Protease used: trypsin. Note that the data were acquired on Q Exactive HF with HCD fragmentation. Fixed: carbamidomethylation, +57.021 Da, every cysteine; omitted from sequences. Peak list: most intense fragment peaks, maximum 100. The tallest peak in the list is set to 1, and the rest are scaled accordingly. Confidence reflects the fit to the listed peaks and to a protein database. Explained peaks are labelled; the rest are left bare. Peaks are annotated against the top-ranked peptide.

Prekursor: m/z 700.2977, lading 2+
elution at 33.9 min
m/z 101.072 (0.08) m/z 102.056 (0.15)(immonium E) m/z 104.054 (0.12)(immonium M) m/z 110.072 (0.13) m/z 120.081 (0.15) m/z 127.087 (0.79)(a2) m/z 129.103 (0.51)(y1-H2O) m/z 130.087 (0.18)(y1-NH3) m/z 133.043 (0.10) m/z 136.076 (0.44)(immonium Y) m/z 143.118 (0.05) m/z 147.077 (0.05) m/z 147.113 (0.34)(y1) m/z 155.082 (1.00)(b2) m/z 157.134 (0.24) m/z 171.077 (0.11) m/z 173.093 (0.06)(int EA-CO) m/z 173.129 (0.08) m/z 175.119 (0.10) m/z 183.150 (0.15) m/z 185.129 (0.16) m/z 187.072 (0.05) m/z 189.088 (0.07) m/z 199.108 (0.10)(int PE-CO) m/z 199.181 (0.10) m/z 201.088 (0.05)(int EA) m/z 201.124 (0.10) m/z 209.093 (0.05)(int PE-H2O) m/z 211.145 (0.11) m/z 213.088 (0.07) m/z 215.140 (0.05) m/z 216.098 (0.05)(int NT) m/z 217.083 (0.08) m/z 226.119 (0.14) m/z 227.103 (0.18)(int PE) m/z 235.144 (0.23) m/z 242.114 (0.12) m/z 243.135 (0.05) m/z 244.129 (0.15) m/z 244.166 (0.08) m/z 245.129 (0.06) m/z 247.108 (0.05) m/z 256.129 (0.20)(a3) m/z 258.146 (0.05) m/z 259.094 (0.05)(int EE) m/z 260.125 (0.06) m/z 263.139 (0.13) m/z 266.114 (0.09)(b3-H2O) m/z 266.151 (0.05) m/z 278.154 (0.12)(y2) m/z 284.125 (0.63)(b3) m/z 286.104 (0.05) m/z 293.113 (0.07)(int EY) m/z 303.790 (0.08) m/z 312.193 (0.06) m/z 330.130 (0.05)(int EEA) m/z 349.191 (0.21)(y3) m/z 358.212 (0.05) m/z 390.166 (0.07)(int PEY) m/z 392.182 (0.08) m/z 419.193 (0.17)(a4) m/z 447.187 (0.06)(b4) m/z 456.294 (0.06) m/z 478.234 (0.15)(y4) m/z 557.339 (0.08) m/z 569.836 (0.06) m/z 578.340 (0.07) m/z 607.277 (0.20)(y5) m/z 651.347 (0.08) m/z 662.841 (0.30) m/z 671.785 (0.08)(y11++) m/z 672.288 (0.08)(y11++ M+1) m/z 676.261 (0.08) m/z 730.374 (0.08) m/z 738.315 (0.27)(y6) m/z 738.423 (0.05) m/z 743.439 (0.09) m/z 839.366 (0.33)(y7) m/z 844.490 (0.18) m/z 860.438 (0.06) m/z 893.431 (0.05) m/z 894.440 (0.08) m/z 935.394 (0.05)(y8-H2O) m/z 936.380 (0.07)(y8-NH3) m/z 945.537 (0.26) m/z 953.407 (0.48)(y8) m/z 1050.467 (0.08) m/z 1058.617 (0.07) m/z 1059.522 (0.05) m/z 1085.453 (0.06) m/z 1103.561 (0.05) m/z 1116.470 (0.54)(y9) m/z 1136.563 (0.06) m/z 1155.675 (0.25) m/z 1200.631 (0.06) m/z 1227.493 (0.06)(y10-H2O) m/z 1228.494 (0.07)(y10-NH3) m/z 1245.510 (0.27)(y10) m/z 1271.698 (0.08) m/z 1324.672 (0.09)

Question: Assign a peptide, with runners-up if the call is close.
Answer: GPEYNTMEEAMK (firm)